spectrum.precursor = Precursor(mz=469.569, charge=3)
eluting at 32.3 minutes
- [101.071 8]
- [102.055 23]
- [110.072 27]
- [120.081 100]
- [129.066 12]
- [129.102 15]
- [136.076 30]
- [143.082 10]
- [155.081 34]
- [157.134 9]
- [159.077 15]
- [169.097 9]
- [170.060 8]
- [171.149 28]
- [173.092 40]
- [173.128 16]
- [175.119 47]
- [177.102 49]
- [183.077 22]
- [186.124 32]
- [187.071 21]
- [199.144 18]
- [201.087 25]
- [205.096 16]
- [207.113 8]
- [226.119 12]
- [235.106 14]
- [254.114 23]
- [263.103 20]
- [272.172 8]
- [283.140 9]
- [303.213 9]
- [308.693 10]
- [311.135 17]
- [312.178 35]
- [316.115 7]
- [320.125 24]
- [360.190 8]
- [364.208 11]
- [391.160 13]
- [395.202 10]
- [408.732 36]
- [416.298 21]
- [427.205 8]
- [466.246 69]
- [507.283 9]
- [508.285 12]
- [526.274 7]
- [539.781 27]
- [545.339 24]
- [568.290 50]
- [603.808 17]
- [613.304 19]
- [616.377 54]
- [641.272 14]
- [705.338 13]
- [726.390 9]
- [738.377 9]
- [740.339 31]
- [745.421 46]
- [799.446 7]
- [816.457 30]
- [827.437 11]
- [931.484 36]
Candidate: EAAGFDAEAEIKR (almost certain)
Mods: none; Molecular formula: C60H95N17O22; Protein: YceI family protein (Pden_0892, A1B0F9); Location: 153-165; Species: Paracoccus denitrificans; Measured neutral mass: 1405.685 Da; Order not shown by the fragments: E1-A2
Explained peaks:
120.081 → imm F
466.246 → y8 2+
616.377 → y5
568.290 → y10 2+
177.102 → internal GF-CO
175.119 → y1
745.421 → y6
173.092 → a2
408.732 → y7 2+
931.484 → y8
816.457 → y7
539.781 → y9 2+
201.087 → b2
320.125 → internal GFD
545.339 → y4
102.055 → a1
254.114 → b3-H2O
183.077 → b2-H2O
187.071 → internal DA
416.298 → y3
263.103 → internal FD
603.808 → y11 2+
311.135 → b4-H2O
205.096 → internal GF
159.077 → internal DA-CO
235.106 → internal FD-CO
391.160 → internal AGFD
129.066 → internal AG
364.208 → y6-H2O 2+
308.693 → y5 2+
143.082 → internal AA
303.213 → y2
101.071 → internal AG-CO
316.115 → internal DAE
Looks chimeric with: NVM(ox)SMTLSVDHR (3+, m/z 469.22): y2 312.178, y3 427.205, y4 526.274, y5 613.304, y6 726.390, y7 827.437

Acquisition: Origin (species): Paracoccus denitrificans SD1. The sample: material: cells. Enzymatic digestion was performed using trypsin. Note that the data were acquired on Orbitrap Exploris 480 with HCD fragmentation.